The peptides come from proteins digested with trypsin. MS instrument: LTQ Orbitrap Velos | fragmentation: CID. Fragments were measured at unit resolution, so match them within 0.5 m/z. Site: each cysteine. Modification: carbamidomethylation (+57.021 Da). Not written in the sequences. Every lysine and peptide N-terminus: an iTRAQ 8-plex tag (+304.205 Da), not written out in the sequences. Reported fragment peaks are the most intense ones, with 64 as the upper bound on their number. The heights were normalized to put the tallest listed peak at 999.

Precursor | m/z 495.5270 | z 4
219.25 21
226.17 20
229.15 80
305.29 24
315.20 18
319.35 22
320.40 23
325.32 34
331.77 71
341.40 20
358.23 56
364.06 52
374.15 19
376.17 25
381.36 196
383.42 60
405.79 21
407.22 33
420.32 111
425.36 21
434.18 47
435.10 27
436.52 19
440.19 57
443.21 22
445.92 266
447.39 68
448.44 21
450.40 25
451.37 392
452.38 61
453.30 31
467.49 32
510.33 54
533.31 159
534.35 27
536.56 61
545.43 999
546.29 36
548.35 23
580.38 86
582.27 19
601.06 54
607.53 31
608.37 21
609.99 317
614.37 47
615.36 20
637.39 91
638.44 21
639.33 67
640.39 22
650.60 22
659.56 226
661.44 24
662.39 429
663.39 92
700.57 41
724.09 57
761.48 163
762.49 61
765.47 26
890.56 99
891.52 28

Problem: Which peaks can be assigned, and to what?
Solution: 545.43 y_7++, 662.39 b_3+, 451.37 y_1+, 609.99 y_8++, 445.92 b_5++, 659.56 y_9++, 381.36 b_4++, 761.48 b_4+, 533.31 b_2+, 420.32 b_1+, 890.56 b_5+, 663.39 b_3+ M+1, 637.39 y_3+, 580.38 y_2+, 452.38 y_1+ M+1, 762.49 b_4+ M+1, 724.09 y_10++, 891.52 b_5+ M+1, 534.35 b_2+ M+1, 765.47 y_4+, 638.44 y_3+ M+1

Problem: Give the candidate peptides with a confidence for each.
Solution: {"DIEVEPVQQGEK": 0.99}